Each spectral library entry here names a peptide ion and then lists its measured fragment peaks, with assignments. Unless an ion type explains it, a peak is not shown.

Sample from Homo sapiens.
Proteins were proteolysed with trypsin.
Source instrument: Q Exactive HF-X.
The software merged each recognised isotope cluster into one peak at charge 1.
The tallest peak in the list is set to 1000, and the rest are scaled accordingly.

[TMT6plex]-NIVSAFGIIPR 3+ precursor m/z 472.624
112.087	25 [immonium R-NH3]
120.081	1000 [immonium F]
143.118	64 [GI-CO internal]
158.093	54 [y1-NH3]
159.077	14 [SA internal]
171.113	34 [GI internal]
175.119	208 [y1]
191.118	39 [AF-CO internal]
205.098	46 [FG internal]
219.113	16 [AF internal]
230.171	197 [cleaved tag]
254.162	16 [y2-H2O]
255.146	376 [y2-NH3]
272.173	351 [y2]
316.219	47 [a1]
318.182	52 [FGI internal]
344.214	560 [b1]
363.167	40 [SAFG internal]
368.230	34 [y3-NH3]
385.257	231 [y3]
429.303	276 [a2]
457.298	782 [b2]
498.341	156 [y4]
528.372	22 [a3]
555.363	979 [y5]
615.405	28 [a4]
625.389	407 [b4-H2O]
643.399	395 [b4]
686.441	64 [a5]
696.426	80 [b5-H2O]
702.432	198 [y6]
714.437	156 [b5]
773.468	52 [y7]
860.501	169 [y8]
918.526	28 [b7]
Match confidence: 99%